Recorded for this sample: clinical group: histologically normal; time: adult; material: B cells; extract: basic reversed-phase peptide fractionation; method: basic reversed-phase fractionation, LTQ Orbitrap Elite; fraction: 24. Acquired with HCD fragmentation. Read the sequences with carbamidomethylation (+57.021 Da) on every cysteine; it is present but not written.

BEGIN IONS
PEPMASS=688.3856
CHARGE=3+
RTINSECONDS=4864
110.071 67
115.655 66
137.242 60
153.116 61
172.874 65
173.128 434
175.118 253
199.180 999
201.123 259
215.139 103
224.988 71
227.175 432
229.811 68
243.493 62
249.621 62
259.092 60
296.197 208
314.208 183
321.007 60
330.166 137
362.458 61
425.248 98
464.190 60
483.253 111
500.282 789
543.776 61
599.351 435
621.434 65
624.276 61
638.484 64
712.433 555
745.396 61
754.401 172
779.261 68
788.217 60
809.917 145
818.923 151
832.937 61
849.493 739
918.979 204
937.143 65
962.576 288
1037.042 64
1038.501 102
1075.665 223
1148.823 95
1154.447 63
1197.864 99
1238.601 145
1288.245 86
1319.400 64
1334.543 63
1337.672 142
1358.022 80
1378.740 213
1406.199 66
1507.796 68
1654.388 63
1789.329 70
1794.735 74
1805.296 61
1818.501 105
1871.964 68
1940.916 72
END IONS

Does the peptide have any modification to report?
None.

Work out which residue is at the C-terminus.
Arginine, written R.

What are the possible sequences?
LLSLEESSELLHLVPVER
Chance of being right: 0.99

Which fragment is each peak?
175.118,y1 +R
500.282,y4 +PVE
599.351,y5 +V
712.433,y6 +L
849.493,y7 +H
425.248,y7^2
962.576,y8 +L
1075.665,y9 +L
1507.796,y13
754.401,y13^2
818.923,y14^2 +E
918.979,y16^2 +SL
227.175,b2 +LL
314.208,b3 +S
483.253,y4-NH3
745.396,y13-H2O^2
809.917,y14-H2O^2
296.197,b3-H2O
199.180,a2
173.128,internal-LS-CO
201.123,internal-LS
259.092,internal-EE
330.166,internal-SLE
110.071,imm. H

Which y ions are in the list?
y1, y4, y5, y6, y7, y8, y9, y13, y14 and y16.

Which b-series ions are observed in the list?
b2 and b3.